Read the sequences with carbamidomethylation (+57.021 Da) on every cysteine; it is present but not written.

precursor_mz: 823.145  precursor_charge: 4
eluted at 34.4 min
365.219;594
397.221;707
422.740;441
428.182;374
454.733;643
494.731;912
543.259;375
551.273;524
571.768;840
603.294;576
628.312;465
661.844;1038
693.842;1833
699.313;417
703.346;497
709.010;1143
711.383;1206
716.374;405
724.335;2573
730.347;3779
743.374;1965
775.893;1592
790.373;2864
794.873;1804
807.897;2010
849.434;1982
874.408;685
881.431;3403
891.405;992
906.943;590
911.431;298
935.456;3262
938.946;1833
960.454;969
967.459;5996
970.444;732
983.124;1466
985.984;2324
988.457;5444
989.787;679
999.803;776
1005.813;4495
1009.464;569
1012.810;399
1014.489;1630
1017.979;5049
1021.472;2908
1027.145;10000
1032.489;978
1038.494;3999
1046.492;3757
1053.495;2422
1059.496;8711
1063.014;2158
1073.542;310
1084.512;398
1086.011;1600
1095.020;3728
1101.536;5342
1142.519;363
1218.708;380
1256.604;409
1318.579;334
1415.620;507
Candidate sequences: {"LPDSFRPSSNPGTGDFEVTYVDDTM(+15.99)RITR": "99%"}
Modified residues: oxidation on M25; Bonds covered: 15 of 28; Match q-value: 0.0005; Neutral mass: 3288.551 Da; Order not fixed by the main ion series: D3-R6, P7-N10, T19-Y20, V21-D22, T24-R29
Marked peaks: y27(3+) (1027.145); y28(3+) (1059.496); y16(2+) (967.459); b10 (1101.536); y17(2+) (1017.979); y19(3+) (730.347); y18(2+) (1046.492); y19(2+) (1095.020); y14(2+) (881.431); y16-CH4SO(2+) (935.456); y17-CH4SO(2+) (985.984); y19-CH4SO(2+) (1063.014); y13(2+) (807.897); y14-CH4SO(2+) (849.434); y12(2+) (743.374); y11(2+) (693.842); y15(2+) (938.946); y28(4+) (794.873); y18-CH4SO(2+) (1014.489); y19-H2O(2+) (1086.011); y13-CH4SO(2+) (775.893); y11-CH4SO(2+) (661.844); y6(2+) (397.221); y7(2+) (454.733); y15-CH4SO(2+) (906.943); int PDSFR (603.294); y17-NH3(2+) (1009.464); b10(2+) (551.273); b12(2+) (628.312); y7-CH4SO(2+) (422.740); b6 (716.374); b20(2+) (1084.512); int PGTGD (428.182); a10 (1073.542)

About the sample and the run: Source organism: Arabidopsis thaliana. Recorded for this sample: strain: Col-0; time: 2.5 weeks growth; medium: soil, 16 hour photoperiod. The enzyme used for digestion was trypsin. These spectra were measured on Q Exactive.